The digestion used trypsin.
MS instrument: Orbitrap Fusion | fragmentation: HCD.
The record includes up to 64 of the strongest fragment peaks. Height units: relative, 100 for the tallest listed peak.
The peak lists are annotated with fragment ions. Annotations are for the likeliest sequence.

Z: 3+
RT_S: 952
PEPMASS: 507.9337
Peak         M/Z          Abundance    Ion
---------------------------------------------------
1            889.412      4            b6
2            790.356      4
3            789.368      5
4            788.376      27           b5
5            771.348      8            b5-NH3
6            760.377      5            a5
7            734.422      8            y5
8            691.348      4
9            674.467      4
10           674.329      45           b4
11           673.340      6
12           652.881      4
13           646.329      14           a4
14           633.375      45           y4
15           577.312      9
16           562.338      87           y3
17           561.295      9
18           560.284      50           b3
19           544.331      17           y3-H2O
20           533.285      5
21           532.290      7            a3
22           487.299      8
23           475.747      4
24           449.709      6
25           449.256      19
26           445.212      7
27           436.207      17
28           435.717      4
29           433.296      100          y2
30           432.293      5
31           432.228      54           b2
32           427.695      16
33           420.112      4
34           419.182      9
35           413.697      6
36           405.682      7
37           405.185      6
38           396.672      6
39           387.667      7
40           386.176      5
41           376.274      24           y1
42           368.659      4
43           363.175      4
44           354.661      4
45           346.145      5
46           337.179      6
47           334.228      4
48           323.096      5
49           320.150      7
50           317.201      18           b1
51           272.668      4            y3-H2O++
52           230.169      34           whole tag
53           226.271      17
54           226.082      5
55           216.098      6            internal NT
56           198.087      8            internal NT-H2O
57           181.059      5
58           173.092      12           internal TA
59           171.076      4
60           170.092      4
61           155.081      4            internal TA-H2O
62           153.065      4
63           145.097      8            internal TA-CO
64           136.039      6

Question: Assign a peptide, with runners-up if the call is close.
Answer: (tmt)-SDQNNTAEGK(tmt) (0.99)

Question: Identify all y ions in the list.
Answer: y1, y2, y3, y4 and y5.

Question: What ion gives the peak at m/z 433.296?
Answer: Peak at m/z 433.296, assigned y2: the last 2 residues (GK), charge 1+.

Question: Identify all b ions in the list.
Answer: b1, b2, b3, b4, b5 and b6.

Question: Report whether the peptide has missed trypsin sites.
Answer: There are none.